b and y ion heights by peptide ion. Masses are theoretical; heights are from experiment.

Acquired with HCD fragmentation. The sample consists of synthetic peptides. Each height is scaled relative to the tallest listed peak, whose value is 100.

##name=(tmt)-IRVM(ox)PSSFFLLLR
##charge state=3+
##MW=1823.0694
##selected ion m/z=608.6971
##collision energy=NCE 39
175.119/100(y(1))  250.181/25(b(2) 2+)  288.203/10(y(2))  299.716/8(b(3) 2+)  343.254/9(b(1))
373.233/9(b(4) 2+)  401.287/18(y(3))  465.276/4(b(6) 2+)  508.792/8(b(7) 2+)  514.371/25(y(4))
540.316/7(y(9) 2+)  582.326/37(b(8) 2+)  655.860/60(b(9) 2+)  661.440/41(y(5))  712.402/42(b(10) 2+)
768.944/9(b(11) 2+)  808.508/21(y(6))  825.486/4(b(12) 2+)  895.540/29(y(7))  982.572/16(y(8))
1079.625/34(y(9))  1163.644/5(b(8))

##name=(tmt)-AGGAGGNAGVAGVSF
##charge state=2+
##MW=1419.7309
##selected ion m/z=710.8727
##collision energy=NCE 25
166.086/12(y(1))  253.118/94(y(2))  352.187/6(y(3))  409.208/12(y(4))  480.245/24(y(5))
486.287/6(b(4))  543.309/3(b(5))  600.330/6(b(6))  636.335/3(y(7))  714.373/21(b(7))
785.410/36(b(8))  842.432/100(b(9))  941.500/91(b(10))  1012.537/58(b(11))  1069.559/67(b(12))
1168.627/21(b(13))

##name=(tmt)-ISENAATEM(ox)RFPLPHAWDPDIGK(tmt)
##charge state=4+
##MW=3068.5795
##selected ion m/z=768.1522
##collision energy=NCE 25
376.276/4(y(1))  379.734/12(y(5) 2+)  433.297/11(y(2))  546.381/7(y(3))  647.335/15(b(15) 3+)
661.408/2(y(4))  671.014/26(b(16) 3+)  675.691/1(y(15) 3+)  682.862/4(y(10) 2+)  733.040/18(b(17) 3+)
739.404/2(y(11) 2+)  748.374/7(b(11) 2+)  758.461/74(y(5))  771.383/100(b(18) 3+)  842.076/6(b(20) 3+)
853.443/17(b(13) 2+)  873.488/17(y(6))  879.771/6(b(21) 3+)  880.774/4(y(21) 3+)  970.499/6(b(15) 2+)
1006.017/2(b(16) 2+)  1045.536/2(b(8))  1059.567/13(y(7))  1130.604/5(y(8))  1156.570/13(b(18) 2+)

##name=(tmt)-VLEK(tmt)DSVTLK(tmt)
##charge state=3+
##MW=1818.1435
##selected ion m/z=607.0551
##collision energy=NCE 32
329.239/21(b(1))  376.276/19(y(1))  442.323/7(b(2))  464.815/9(b(4) 2+)  489.360/10(y(2))
522.329/100(b(5) 2+)  565.845/22(b(6) 2+)  571.365/10(b(3))  590.407/25(y(3))  615.379/22(b(7) 2+)
624.900/18(y(7) 2+)  665.903/18(b(8) 2+)  689.421/12(y(8) 2+)  722.445/12(b(9) 2+)  745.963/44(y(9) 2+)
776.508/41(y(5))  891.535/6(y(6))  1043.650/1(b(5))

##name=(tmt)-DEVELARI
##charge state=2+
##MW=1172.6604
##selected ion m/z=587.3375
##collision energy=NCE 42
132.102/4(y(1))  288.203/5(y(2))  345.197/28(b(1))  359.240/24(y(3))  472.324/18(y(4))
474.240/43(b(2))  521.790/11(b(7) 2+)  573.308/41(b(3))  601.367/5(y(5))  700.435/12(y(6))
702.351/100(b(4))  815.435/30(b(5))  829.478/20(y(7))  886.472/16(b(6))

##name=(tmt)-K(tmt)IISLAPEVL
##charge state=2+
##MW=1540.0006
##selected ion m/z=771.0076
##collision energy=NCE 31
132.102/1(y(1))  231.170/7(y(2))  360.213/1(y(3))  457.266/33(y(4))  507.360/29(b(5) 2+)
528.303/4(y(5))  542.878/97(b(6) 2+)  587.428/4(b(1))  591.405/4(b(7) 2+)  655.926/100(b(8) 2+)
700.512/4(b(2))  705.460/44(b(9) 2+)  813.596/5(b(3))  900.628/5(b(4))  1013.712/14(b(5))
1084.749/42(b(6))  1310.845/3(b(8))

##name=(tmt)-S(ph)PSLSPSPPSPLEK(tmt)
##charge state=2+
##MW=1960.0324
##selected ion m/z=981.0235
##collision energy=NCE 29
376.276/44(y(1))  397.169/100(b(1))  498.800/13(y(7) 2+)  505.318/12(y(2))  542.316/1(y(8) 2+)
581.253/2(b(3))  590.842/3(y(9) 2+)  618.402/2(y(3))  634.358/2(y(10) 2+)  694.337/11(b(4))
715.455/41(y(4))  781.369/16(b(5))  782.943/6(y(13) 2+)  802.487/7(y(5))  878.422/3(b(6))
899.540/14(y(6))  965.454/13(b(7))  996.593/97(y(7))  1083.625/9(y(8))  1180.677/57(y(9))
1246.592/2(b(10))  1267.710/25(y(10))  1380.794/5(y(11))  1467.826/1(y(12))  1564.878/28(y(13))
1585.771/2(b(13))

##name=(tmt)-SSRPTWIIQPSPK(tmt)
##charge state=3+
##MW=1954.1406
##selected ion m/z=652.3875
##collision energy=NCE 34
237.168/8(y(2) 2+)  280.671/3(b(3) 2+)  317.202/3(b(1))  329.210/10(y(4) 2+)  376.276/7(y(1))
379.722/1(b(5) 2+)  393.240/1(y(5) 2+)  472.761/8(b(6) 2+)  473.328/50(y(2))  529.303/27(b(7) 2+)
560.361/13(y(3))  585.845/35(b(8) 2+)  649.887/100(y(9) 2+)  657.413/83(y(4))  698.401/4(b(10) 2+)
741.917/9(b(11) 2+)  785.472/5(y(5))  898.556/5(y(6))  944.515/2(b(6))  1057.599/6(b(7))
1170.683/7(b(8))  1298.742/8(b(9))  1482.827/1(b(11))

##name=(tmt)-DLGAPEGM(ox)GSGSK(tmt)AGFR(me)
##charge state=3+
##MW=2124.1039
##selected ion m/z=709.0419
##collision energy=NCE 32
189.135/56(y(1))  336.203/3(y(2))  345.197/72(b(1))  393.224/9(y(3))  411.263/13(y(5) 2+)
454.779/6(y(6) 2+)  458.281/35(b(2))  464.262/11(y(4))  483.290/22(y(7) 2+)  515.303/21(b(3))
526.806/13(y(8) 2+)  555.317/26(y(9) 2+)  586.340/100(b(4))  628.835/4(y(10) 2+)  657.345/46(y(11) 2+)
683.393/5(b(5))  770.393/23(y(13) 2+)  805.912/4(y(14) 2+)  812.435/21(b(6))  831.432/4(b(13) 2+)
834.422/12(y(15) 2+)  866.951/3(b(14) 2+)  869.457/9(b(7))  890.964/13(y(16) 2+)  895.461/4(b(15) 2+)
965.573/2(y(7))  968.996/11(b(16) 2+)  1016.492/2(b(8))  1052.605/2(y(8))  1109.626/3(y(9))

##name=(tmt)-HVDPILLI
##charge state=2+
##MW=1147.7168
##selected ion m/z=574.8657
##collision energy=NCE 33
132.102/4(y(1))  245.186/35(y(2))  339.692/77(b(4) 2+)  358.270/2(y(3))  367.229/5(b(1))
396.234/100(b(5) 2+)  452.776/32(b(6) 2+)  466.298/8(b(2))  509.318/2(b(7) 2+)  581.324/63(b(3))
678.377/21(b(4))  791.461/73(b(5))  904.545/58(b(6))  1017.629/5(b(7))